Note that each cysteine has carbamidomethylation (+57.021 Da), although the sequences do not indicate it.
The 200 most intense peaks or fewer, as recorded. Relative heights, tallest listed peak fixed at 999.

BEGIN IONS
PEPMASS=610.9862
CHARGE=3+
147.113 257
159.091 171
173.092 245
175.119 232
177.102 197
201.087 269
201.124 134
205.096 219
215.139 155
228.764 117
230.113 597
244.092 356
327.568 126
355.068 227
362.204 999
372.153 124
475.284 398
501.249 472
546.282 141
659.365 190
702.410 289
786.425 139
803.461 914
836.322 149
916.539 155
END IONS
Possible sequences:
1. EAIEQDQTLTNLLSQK [0.90]
Precursor error: -0.2 ppm | Explained intensity: 67% | Cleavages seen: 7 of 15 | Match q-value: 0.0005 | Organism: Caenorhabditis elegans | Observed mass: 1829.937 Da | Residues the ladder does not order: E1-A2, I3-T8, N11-L12, S14-Q15
Matched peaks:
* 147.11 = y(1)
* 362.20 = y(3)
* 475.28 = y(4)
* 702.41 = y(6)
* 803.46 = y(7)
* 916.54 = y(8)
* 201.09 = b(2)
* 173.09 = a(2)
* 201.12 = int. LS
* 215.14 = int. TL
* 230.11 = int. QT
* 244.09 = int. QD
* 372.15 = int. QDQ

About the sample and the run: The sample originates from Caenorhabditis elegans. Experimental condition: material: whole worm lysate, RNA bait pulldown; time: gravid adult; medium: NGM plates with E. coli HB101. Enzyme used for proteolysis: trypsin. Instrument for these spectra: Q Exactive. The software merged each recognised isotope cluster into one peak at charge 1.